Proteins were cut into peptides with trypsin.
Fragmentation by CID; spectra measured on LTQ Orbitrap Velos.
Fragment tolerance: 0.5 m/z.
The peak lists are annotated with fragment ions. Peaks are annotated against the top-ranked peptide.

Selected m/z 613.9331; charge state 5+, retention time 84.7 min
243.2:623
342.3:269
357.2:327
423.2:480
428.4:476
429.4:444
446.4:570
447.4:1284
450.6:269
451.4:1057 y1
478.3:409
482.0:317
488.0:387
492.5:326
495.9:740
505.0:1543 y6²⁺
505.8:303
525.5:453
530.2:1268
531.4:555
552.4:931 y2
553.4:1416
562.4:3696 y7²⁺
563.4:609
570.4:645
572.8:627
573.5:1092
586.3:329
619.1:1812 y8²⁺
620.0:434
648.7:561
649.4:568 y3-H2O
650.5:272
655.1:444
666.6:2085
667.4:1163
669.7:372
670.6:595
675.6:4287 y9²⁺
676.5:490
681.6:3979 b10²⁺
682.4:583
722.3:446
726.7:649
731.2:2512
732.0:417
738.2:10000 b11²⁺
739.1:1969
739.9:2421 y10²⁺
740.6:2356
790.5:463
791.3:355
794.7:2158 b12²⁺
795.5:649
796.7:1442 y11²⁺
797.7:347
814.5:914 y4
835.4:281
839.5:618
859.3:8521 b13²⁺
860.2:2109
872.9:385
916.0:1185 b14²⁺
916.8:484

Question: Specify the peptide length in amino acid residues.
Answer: Its length is 22 residues.

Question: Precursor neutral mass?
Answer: Subtract 1.00728 from the m/z and multiply the result by 5: 3064.629 Da.

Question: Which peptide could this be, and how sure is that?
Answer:
1) (itraq8)-LLFGHSTEGDILELIDGHFDTK(itraq8) - 0.99

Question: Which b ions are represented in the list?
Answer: b10, b11, b12, b13 and b14.

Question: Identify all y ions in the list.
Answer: y1, y2, y4, y6, y7, y8, y9, y10 and y11.